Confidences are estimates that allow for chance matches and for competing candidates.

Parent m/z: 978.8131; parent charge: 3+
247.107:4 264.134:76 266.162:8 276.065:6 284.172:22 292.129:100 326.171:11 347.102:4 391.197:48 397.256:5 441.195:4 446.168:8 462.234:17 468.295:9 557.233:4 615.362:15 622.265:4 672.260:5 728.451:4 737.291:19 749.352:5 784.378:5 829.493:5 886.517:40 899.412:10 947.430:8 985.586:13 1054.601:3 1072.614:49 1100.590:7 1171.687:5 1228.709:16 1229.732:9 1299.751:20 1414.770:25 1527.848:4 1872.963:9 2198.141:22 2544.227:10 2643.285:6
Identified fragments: y2 +HK = 284.172, y3 +I = 397.256, y4 +A = 468.295, y5 +F = 615.362, y6 +I = 728.451, y7 +T = 829.493, y8 +G = 886.517, y9 +V = 985.586, y10 +S = 1072.614, y11 +V = 1171.687, y12 +G = 1228.709, y13 +A = 1299.751, y14 +D = 1414.770, y15 +L = 1527.848, y19 = 1872.963, y22 +PID = 2198.141, y25 +AC[+57.0215]D = 2544.227, y26 +V = 2643.285, b2 +[+57.0215]-YA = 292.129, b3 +V = 391.197, b4 +A = 462.234, b5 +C[+57.0215] = 622.265, b6 +D = 737.291, b8 +PI = 947.430, y2-H2O = 266.162, y10-H2O = 1054.601, a2 = 264.134, int(C[+57.0215]D) = 276.065, int(DPI) = 326.171, int(AC[+57.0215]D) = 347.102, int(DPID) = 441.195, int(VAC[+57.0215]D) = 446.168
Suggested sequence: [+57.0215]-YAVAC[+57.0215]DPIDGSSNLDAGVSVGTIFAIHK
Certainty: 0.75

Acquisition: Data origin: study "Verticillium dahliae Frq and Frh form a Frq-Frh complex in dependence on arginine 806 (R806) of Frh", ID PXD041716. The biological source of the sample is Verticillium dahliae JR2. Sample details: strain: JR2; material: mycelium; medium: simulated xylem medium; time: 2 days; extract: GFP pull-down eluate. Protein digestion was performed with trypsin. Instrument = Q Exactive HF. These are deconvoluted peaks, so an ion of higher charge, the precursor included, can appear at its 1+ m/z.